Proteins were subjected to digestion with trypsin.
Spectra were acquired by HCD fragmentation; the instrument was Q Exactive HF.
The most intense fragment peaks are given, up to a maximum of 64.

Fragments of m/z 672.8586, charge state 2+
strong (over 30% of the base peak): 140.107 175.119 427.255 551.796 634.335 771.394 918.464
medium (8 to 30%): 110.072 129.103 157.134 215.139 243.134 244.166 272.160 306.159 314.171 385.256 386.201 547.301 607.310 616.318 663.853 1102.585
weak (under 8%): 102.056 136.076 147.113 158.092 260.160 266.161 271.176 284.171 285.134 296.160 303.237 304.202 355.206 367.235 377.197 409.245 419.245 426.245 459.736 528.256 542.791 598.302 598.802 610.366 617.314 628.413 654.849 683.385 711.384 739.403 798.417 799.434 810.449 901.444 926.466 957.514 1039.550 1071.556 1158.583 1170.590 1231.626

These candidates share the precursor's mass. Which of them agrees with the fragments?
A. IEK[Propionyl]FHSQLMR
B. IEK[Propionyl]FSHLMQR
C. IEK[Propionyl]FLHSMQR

(A)

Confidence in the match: highly likely, 90%
Labelled peaks:
mz,ion
771.39,y6
918.46,y7
634.34,y5
427.26,b3
551.80,y8 2+
175.12,y1
1102.59,y8
386.20,y6 2+
607.31,y9-H2O 2+
616.32,y9 2+
215.14,a2
110.07,imm(H)
547.30,y4
243.13,b2
306.16,y2
663.85,prec-H2O 2+
314.17,internal EK[Propionyl]
1231.63,y9
409.25,b3-H2O
419.25,y3
711.38,b5
296.16,internal EK[Propionyl]-H2O
683.39,a5
617.31,y5-NH3
459.74,y7 2+
798.42,b6
102.06,imm(E)
285.13,internal FH
926.47,b7
901.44,y7-NH3
158.09,y1-NH3
598.30,internal EK[Propionyl]FH
542.79,y8-H2O 2+
377.20,y6-H2O 2+
1170.59,b9
1039.55,b8